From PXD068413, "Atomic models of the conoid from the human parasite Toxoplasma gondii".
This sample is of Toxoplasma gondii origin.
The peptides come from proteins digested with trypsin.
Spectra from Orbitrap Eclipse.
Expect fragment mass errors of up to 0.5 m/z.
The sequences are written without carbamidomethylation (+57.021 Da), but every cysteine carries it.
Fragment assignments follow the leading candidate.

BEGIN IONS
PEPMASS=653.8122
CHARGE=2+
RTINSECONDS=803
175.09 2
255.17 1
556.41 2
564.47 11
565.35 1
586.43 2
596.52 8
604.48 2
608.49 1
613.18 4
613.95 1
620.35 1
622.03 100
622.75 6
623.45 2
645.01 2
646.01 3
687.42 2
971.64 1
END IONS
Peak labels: 175.09: y1, 255.17: b2-NH3, 596.52: y10^2, 645.01: precursor-H2O^2, 687.42: b6
Peptide: DRSAQELNAM[Oxidation]R
Confidence: 90%
Mods: oxidation on M10 | Molecular formula: C50H87N19O20S | Monoisotopic mass: 1305.6095 Da | Mass error: +0.2 ppm | Backbone bonds with an ion: 3 of 10 | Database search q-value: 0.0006 | Protein match: Uncharacterized protein (TGME49_239300, S8GG84) | Protein positions: 406-416 | Protein's organism: Toxoplasma gondii | Precursor neutral mass: 1305.610 Da | Residues whose order the peaks leave open: R2-E6, L7-M10